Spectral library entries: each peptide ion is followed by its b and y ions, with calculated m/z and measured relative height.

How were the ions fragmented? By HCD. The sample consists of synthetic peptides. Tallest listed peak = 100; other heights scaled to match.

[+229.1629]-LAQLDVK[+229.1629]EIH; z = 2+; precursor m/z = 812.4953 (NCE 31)
156.077 23 y1
269.161 5 y2
343.254 32 b1
398.203 2 y3
414.291 21 b2
542.350 18 b3
613.897 12 b7^2+
641.372 2 y9^2+
655.434 9 b4
678.419 100 b8^2+
734.961 98 b9^2+
755.461 10 y4
770.461 36 b5
854.530 24 y5
869.529 7 b6
969.557 8 y6
1082.641 7 y7
1210.699 5 y8
1226.787 2 b7
1281.736 11 y9
1355.830 5 b8

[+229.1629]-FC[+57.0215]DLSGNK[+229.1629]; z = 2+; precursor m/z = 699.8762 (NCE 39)
376.276 37 y1
377.239 27 b1
490.319 9 y2
537.269 12 b2
547.340 22 y3
634.372 27 y4
652.296 100 b3
747.456 31 y5
765.380 13 b4
852.412 10 b5
862.483 7 y6
909.434 5 b6
1022.514 10 y7
1023.477 9 b7

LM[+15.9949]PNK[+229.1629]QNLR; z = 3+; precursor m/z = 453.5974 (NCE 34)
175.119 2 y1
261.127 3 b2
444.285 2 y5^2+
501.306 4 y6^2+
530.305 1 y4
549.833 100 y7^2+
623.350 2 y8^2+

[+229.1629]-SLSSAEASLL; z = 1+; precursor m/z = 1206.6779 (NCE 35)
317.202 57 b1
430.286 46 b2
517.318 51 b3
604.350 59 b4
675.387 52 b5
804.430 100 b6
875.467 51 b7
962.499 39 b8
1075.583 5 b9

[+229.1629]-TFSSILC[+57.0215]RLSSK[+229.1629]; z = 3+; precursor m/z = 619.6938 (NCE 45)
331.218 37 b1
332.216 4 y4^2+
376.276 46 y1
410.266 5 y5^2+
463.308 32 y2
478.286 19 b2
490.281 2 y6^2+
546.823 4 y7^2+
550.340 66 y3
565.318 36 b3
597.829 4 b8^2+
603.366 3 y8^2+
646.882 3 y9^2+
652.350 100 b4
654.371 4 b9^2+
663.424 42 y4
690.398 8 y10^2+
697.887 2 b10^2+
741.403 3 b11^2+
763.932 9 y11^2+
765.434 51 b5
878.518 26 b6
979.556 4 y6
1038.549 6 b7
1092.640 4 y7
1194.650 2 b8
1292.756 3 y9

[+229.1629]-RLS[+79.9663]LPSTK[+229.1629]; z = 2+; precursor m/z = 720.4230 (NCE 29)
376.276 16 y1
386.271 32 b1
477.323 7 y2
499.355 13 b2
564.355 5 y3
661.408 100 y4
774.492 40 y5
779.438 10 b4
941.491 5 y6
1054.575 3 y7

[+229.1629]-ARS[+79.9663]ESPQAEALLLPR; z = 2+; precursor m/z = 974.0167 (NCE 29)
175.119 43 y1
272.172 100 y2
301.207 40 b1
385.256 37 y3
457.308 48 b2
611.424 16 y5
668.808 30 b10^2+
682.461 64 y6
725.350 25 b11^2+
753.349 25 b4
781.893 34 b12^2+
838.435 29 b13^2+
840.381 28 b5
1107.652 69 y10
1194.684 44 y11
1323.727 18 y12

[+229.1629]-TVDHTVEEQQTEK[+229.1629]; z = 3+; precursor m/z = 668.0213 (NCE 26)
341.690 8 b4^2+
367.716 6 y4^2+
376.276 21 y1
392.214 28 b5^2+
431.745 8 y5^2+
441.748 21 b6^2+
505.318 35 y2
506.269 41 b7^2+
545.313 3 b3
560.788 2 y7^2+
570.790 53 b8^2+
606.366 67 y3
610.322 3 y8^2+
634.820 80 b9^2+
682.372 11 b4
698.849 100 b10^2+
729.375 3 y10^2+
734.425 45 y4
749.373 31 b11^2+
783.420 4 b5
813.894 22 b12^2+
862.483 21 y5
882.488 10 b6
991.526 16 y6
1011.531 12 b7
1120.568 24 y7
1140.573 8 b8
1219.637 3 y8
1268.632 3 b9